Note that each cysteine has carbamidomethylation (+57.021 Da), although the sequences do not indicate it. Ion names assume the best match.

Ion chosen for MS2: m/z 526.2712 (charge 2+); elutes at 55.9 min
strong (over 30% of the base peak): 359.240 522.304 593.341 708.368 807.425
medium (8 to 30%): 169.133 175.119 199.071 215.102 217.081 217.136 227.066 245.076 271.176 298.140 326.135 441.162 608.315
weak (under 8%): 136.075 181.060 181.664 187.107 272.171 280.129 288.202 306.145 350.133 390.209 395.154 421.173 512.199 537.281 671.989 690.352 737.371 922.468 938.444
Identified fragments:
175.119  y(1)
217.136  a(2)
390.209  y(4)
537.281  y(5)
608.315  y(6)
807.425  y(8)
938.444  y(9)
Plausible peptides: {"LMAQAFGASR": "99%"}
Mods: none | Explained intensity: 18% | Bonds covered: 6 of 9 | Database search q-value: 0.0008 | Taxon: Mycobacterium tuberculosis
Probable co-eluting peptide: EDVDAYALR/2 at m/z 526.26, with b(2) 245.076, y(2) 288.202, y(3) 359.240, y(4) 522.304, y(5) 593.341, y(6) 708.368, y(8) 922.468

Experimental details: Taxon: Mycobacterium tuberculosis H37Rv. The proteins underwent trypsin digestion. Spectrometer: Orbitrap Eclipse.